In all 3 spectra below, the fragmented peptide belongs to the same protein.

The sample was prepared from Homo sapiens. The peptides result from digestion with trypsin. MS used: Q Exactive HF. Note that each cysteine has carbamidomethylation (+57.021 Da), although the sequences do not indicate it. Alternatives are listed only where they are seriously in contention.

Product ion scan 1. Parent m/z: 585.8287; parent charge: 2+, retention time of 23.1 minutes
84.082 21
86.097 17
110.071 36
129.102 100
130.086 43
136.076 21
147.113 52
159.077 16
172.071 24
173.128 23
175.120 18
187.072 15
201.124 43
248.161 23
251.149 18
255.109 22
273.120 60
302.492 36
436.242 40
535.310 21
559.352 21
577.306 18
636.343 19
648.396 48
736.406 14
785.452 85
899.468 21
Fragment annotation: y(1) +K (147.11), y(2) +T (248.16), y(4) +ST (436.24), y(5) +V (535.31), y(6) +L (648.40), y(7) +H (785.45), b(2) +GN (172.07), b(3) +T (273.12), b(6) +LHL (636.34), y(1)-H2O (129.10), y(1)-NH3 (130.09), b(3)-H2O (255.11), int. LH (251.15), imm. K-NH3 (84.08), imm. L/I (86.10), imm. H (110.07)
Likeliest peptide: GNTLHLVSTTK 99%

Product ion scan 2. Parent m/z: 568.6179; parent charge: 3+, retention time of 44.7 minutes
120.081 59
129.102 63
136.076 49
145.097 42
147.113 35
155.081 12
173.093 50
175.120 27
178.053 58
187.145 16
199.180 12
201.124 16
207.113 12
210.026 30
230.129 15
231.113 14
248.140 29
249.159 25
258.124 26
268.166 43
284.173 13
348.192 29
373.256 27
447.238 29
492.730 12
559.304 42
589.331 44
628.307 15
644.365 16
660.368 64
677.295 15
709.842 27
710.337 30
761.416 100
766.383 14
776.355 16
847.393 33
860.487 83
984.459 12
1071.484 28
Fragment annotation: y(1) +K (147.11), y(2) +H (284.17), y(3) +Y (447.24), y(5) +N[Deamidated]N[Deamidated] (677.30), y(6) +V (776.36), y(7) +A (847.39), y(8) +H (984.46), y(8)²⁺ (492.73), y(9) +S (1071.48), y(11)²⁺ +AL (628.31), y(12)²⁺ +Y (709.84), y(13)²⁺ +L (766.38), b(2) +AT (173.09), y(1)-H2O (129.10), b(2)-H2O (155.08), b(3)-H2O (268.17), a(2) (145.10), int. LYA (348.19), imm. Y (136.08), y(12)²⁺ isotope (710.34)
Likeliest peptide: ATLYALSHAVN[Deamidated]N[Deamidated]YHK 99%

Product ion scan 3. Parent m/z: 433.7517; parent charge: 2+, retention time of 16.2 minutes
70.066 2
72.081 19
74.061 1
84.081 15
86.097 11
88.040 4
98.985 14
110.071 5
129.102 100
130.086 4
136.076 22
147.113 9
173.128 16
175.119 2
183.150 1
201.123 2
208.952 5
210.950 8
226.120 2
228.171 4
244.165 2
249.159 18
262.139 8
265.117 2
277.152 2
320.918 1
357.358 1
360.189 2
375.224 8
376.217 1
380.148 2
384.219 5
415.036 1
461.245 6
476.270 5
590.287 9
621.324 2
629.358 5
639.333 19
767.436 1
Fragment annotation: y(1) +K (147.11), y(2) +N[Deamidated] (262.14), y(3) +L (375.22), y(4) +T (476.27), y(5) +Y (639.33), y(6) +K (767.44), y(6)²⁺ (384.22), b(2) +VK (228.17), y(1)-H2O (129.10), y(1)-NH3 (130.09), y(5)-H2O (621.32), imm. V (72.08), imm. T (74.06), imm. K-NH3 (84.08), imm. L/I (86.10), imm. Y (136.08)
Likeliest peptide: VKYTLN[Deamidated]K 99%

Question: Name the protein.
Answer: Apolipoprotein B-100 (APOB, P04114).